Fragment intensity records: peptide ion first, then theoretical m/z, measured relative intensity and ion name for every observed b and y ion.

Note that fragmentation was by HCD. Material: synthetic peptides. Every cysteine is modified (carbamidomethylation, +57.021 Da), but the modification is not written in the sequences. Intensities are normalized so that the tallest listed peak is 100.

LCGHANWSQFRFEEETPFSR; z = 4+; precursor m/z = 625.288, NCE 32
175.119	23 "y1"
253.640	56 "y4^2"
304.164	19 "y5^2"
409.219	22 "y3"
468.202	10 "b4"
506.272	100 "y4"
607.320	28 "y5"
679.315	12 "b11^2"
722.846	21 "y11^2"
723.336	23 "y17^3"
786.876	30 "y12^2"
795.687	28 "y19^3"
817.370	15 "b13^2"
830.392	41 "y13^2"
839.362	17 "b7"
881.891	21 "b14^2"
923.431	13 "y14^2"
946.413	18 "b15^2"
980.453	16 "y15^2"
1015.971	18 "y16^2"

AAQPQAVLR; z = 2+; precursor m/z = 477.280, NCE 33
175.119	37 "y1"
288.203	100 "y2"
666.357	91 "b7"
779.441	18 "b8"

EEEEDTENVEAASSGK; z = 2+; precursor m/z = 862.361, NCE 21
204.134	16 "y2"
259.092	44 "b2"
291.166	35 "y3"
378.198	89 "y4"
388.135	28 "b3"
449.235	45 "y5"
517.178	17 "b4"
520.273	57 "y6"
632.205	17 "b5"
649.315	100 "y7"
668.797	11 "y13^2"
733.318	32 "y14^2"
748.384	29 "y8"
797.839	5 "y15^2"
976.338	8 "b8"
991.469	51 "y10"
1075.406	24 "b9"
1092.517	52 "y11"
1204.449	9 "b10"
1207.544	60 "y12"
1275.486	9 "b11"
1336.586	35 "y13"
1346.523	12 "b12"
1433.555	5 "b13"
1465.629	22 "y14"

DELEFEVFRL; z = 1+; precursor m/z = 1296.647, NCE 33
245.077	33 "b2"
288.203	12 "y2"
358.161	39 "b3"
435.271	18 "y3"
487.203	66 "b4"
534.340	61 "y4"
634.272	32 "b5"
663.382	10 "y5"
763.314	49 "b6"
810.451	77 "y6"
862.383	19 "b7"
939.493	15 "y7"
1009.451	4 "b8"
1052.578	55 "y8"
1165.552	25 "b9"
1181.620	100 "y9"

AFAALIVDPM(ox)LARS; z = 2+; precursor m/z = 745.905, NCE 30
219.113	46 "b2"
262.151	5 "y2"
290.150	100 "b3"
333.188	16 "y3"
361.187	76 "b4"
446.272	34 "y4"
452.731	1 "y8^2"
474.271	62 "b5"
509.273	1 "y9^2"
565.816	1 "y10^2"
587.355	13 "b6"
593.308	1 "y5"
601.334	1 "y11^2"
686.424	1 "b7"
690.360	97 "y6"
801.451	1 "b8"
805.387	29 "y7"
904.456	58 "y8"
1017.540	41 "y9"
1130.624	18 "y10"
1201.661	7 "y11"
1272.698	4 "y12"

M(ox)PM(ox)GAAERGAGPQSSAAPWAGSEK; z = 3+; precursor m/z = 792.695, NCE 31
147.113	17 "y1"
182.097	2 "y3^2"
245.095	29 "b2"
246.127	6 "y5^2"
276.155	11 "y2"
363.187	14 "y3"
387.693	15 "y7^2"
392.131	5 "b3"
420.209	43 "y4"
423.211	2 "y8^2"
449.152	2 "b4"
491.246	41 "y5"
520.189	3 "b5"
531.229	3 "b11^2"
643.784	2 "b13^2"
658.318	7 "y13^2"
677.325	12 "y6"
686.828	2 "y14^2"
687.300	4 "b14^2"
722.347	7 "y15^2"
730.816	3 "b15^2"
766.335	12 "b16^2"
774.378	100 "y7"
801.854	4 "b17^2"
828.908	6 "y17^2"
845.415	29 "y8"
893.429	4 "y18^2"
916.452	19 "y9"
928.948	21 "y19^2"
964.466	10 "y20^2"
992.977	61 "y21^2"
1003.484	18 "y10"
1061.450	5 "b11"
1066.495	17 "y22^2"
1090.516	25 "y11"
1115.021	4 "y23^2"
1218.575	3 "y12"
1372.649	3 "y14"
1500.708	2 "y16"

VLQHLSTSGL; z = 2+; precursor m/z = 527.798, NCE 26
132.102	51 "y1"
189.123	100 "y2"
213.160	26 "b2"
276.155	39 "y3"
341.218	4 "b3"
377.203	10 "y4"
462.251	15 "b9^2"
464.235	5 "y5"
478.277	10 "b4"
577.319	6 "y6"
591.361	32 "b5"
678.393	25 "b6"
714.378	8 "y7"
779.441	26 "b7"
842.437	42 "y8"
866.473	36 "b8"
923.495	54 "b9"
955.521	16 "y9"

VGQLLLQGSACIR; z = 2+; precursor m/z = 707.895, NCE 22
157.097	2 "b2"
175.119	14 "y1"
285.156	33 "b3"
288.203	7 "y2"
398.240	29 "b4"
448.234	13 "y3"
509.279	2 "y9^2"
511.324	52 "b5"
519.271	17 "y4"
565.821	2 "y10^2"
606.303	20 "y5"
624.408	40 "b6"
629.850	16 "y11^2"
658.361	7 "y12^2"
663.324	94 "y6"
752.466	38 "b7"
791.383	88 "y7"
809.488	9 "b8"
896.520	4 "b9"
904.467	100 "y8"
967.557	4 "b10"
1017.551	48 "y9"
1127.588	4 "b11"
1130.635	17 "y10"
1240.672	6 "b12"

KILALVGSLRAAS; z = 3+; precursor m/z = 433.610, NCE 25
106.050	9 "y1"
177.087	2 "y2"
213.657	1 "b4^2"
242.186	1 "b2"
248.124	1 "y3"
259.158	1 "y5^2"
270.199	1 "b5^2"
302.674	4 "y6^2"
319.734	3 "b6^2"
331.185	4 "y7^2"
348.244	1 "b7^2"
355.270	3 "b3"
380.719	4 "y8^2"
391.760	1 "b8^2"
404.225	10 "y4"
426.307	20 "b4"
437.261	1 "y9^2"
517.309	14 "y5"
526.353	3 "b10^2"
529.322	1 "y11^2"
539.392	100 "b5"
561.872	5 "b11^2"
597.390	6 "b12^2"
604.341	18 "y6"
638.460	8 "b6"
661.363	88 "y7"
695.481	3 "b7"
760.431	5 "y8"
782.513	1 "b8"